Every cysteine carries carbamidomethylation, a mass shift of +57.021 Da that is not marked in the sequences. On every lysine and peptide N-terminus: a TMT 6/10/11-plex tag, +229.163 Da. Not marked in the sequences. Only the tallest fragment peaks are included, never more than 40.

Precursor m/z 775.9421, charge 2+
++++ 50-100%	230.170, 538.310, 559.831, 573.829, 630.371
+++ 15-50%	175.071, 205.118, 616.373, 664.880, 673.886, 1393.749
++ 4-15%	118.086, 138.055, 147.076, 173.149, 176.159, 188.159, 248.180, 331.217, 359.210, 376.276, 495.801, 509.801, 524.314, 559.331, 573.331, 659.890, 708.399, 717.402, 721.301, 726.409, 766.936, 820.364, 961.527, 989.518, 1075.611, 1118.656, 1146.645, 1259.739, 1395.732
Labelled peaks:
- 118.086: y1
- 205.118: y2
- 359.210: b1
- 509.801: b6²⁺
- 1075.611: b7
- 538.310: b7²⁺
- 1146.645: b8
- 573.829: b8²⁺
- 1259.739: b9
- 630.371: b9²⁺
- 673.886: b10²⁺
- 717.402: b11²⁺
- 664.880: b10-H2O²⁺
- 708.399: b11-H2O²⁺
- 331.217: a1
- 1118.656: a8
- 766.936: prec-H2O²⁺
- 147.076: internal SS-CO
- 175.071: internal SS
- 230.170: whole tag
Peptide candidates:
#1 EKGTGSGALSSV | almost certain
Theoretical neutral mass: 1549.8717 Da; Precursor error: -1.3 ppm; Matched intensity: 67%; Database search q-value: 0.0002; Protein match: Polymeric immunoglobulin receptor (PIGR, A0A9L0T780); Position in protein: 666-677; Species: Equus caballus; Neutral mass: 1549.870 Da; Peptide ends: one end was not made by the enzyme

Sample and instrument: Biological source: Equus caballus. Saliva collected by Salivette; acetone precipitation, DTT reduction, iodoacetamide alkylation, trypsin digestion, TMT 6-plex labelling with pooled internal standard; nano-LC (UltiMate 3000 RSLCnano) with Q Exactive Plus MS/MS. Conditions of this sample: material: saliva; mixed conditions: acute abdominal disease and healthy horses with pooled internal standard. The digesting enzyme was trypsin. MS/MS acquired on Q Exactive Plus.